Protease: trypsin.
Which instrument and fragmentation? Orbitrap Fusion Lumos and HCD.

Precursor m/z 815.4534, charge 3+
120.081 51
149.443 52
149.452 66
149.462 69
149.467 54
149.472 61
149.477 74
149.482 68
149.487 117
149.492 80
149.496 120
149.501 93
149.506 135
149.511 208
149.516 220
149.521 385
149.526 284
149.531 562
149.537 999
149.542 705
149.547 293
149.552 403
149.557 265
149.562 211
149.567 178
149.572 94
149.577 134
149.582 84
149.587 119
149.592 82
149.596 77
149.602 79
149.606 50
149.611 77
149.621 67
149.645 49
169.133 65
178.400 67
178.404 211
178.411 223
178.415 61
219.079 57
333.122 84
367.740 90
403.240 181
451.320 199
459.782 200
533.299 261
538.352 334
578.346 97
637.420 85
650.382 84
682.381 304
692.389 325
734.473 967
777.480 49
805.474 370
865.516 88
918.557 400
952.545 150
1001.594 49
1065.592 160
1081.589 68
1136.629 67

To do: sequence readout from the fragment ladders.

Given a precursor m/z of 815.4534 and a charge of 3+, the neutral mass equals 2443.338 Da.

Stepping through the y ions from the C-terminus, beginning from water plus a proton (19.018):
y1 451.320: +432.302 = K(+304.21)
y2 538.352: +87.032 = S
y3 637.420: +99.068 = V
y4 734.473: +97.053 = P
y5 865.516: +131.043 = M
y6 952.545: +87.029 = S
y7 1081.589: +129.044 = E
Step from the final y ion to the whole peptide (MH+): 1362.76 = an unassigned stretch

Starting from a proton (1.007), the b series reads from the N-terminus:
b 578.346: +577.339 = a gap that could be C(+57.02) + L/I, after taking off the terminal +304.21
b 692.389: +114.043 = N
b 805.474: +113.085 = L/I
b 918.557: +113.083 = L/I
b 1065.592: +147.035 = M(+15.99)
b 1136.629: +71.037 = A

Joining the ladders at b 1136.629 and y 1081.589: 227.13 = a gap that could be A + R, or L/I + N, or Q + V

Result: [gap 577.339]NLLM[Oxidation]A[gap 227.13]ESMPVSK[TMTpro], incomplete where a mass is shown. Each L may be isoleucine.

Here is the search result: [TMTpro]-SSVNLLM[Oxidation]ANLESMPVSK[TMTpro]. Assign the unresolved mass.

The gap of 577.339 is [TMTpro]-SSV, calculated 577.340.
The gap of 227.13 is NL, calculated 227.127.
The peptide's calculated mass is 2443.331 Da.

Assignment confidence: 0.99
Identified fragments: 451.320 is y1, 538.352 is y2, 637.420 is y3, 734.473 is y4, 367.740 is y4 2+, 865.516 is y5, 952.545 is y6, 1081.589 is y7, 578.346 is b3, 692.389 is b4, 805.474 is b5, 918.557 is b6, 1065.592 is b7, 1136.629 is b8, 1001.594 is b7-CH4SO, 777.480 is a5, 333.122 is internal M[Oxidation]AN